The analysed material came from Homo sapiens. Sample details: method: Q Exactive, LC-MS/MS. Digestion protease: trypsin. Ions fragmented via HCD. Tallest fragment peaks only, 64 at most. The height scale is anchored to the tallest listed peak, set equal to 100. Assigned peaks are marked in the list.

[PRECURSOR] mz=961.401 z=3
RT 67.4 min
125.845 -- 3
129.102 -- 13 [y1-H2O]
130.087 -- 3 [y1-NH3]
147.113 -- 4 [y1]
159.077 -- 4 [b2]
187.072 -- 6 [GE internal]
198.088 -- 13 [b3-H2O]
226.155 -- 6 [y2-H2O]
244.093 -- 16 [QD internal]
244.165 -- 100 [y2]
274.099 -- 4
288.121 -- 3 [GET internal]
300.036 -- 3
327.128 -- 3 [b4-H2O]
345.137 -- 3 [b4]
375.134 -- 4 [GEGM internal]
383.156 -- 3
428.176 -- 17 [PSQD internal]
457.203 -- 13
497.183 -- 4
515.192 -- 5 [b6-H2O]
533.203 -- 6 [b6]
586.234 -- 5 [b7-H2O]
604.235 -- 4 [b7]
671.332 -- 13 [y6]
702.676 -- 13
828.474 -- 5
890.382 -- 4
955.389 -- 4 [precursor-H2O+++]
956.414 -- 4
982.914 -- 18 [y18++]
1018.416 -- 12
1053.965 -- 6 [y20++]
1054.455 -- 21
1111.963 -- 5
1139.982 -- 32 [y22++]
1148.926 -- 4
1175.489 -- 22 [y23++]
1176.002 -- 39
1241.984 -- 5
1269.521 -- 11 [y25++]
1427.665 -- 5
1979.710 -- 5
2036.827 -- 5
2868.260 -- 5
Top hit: ASGEGMAGDAAGETEGSMERMGEPSQDPK
Certainty: very likely
Molecular formula: C112H180N34O49S3 | Theoretical neutral mass: 2881.1801 Da | Matched intensity: 67% | Bonds covered: 9 of 28 | Source protein: Transforming acidic coiled-coil-containing protein 2 (TACC2, O95359) | Protein positions: 1357-1385 | Protein's organism: Homo sapiens | Neutral mass: 2881.181 Da | Order taken from the database: A1-S2, G3-E4, G5-M6, G8-D9, G12-E23, P24-D27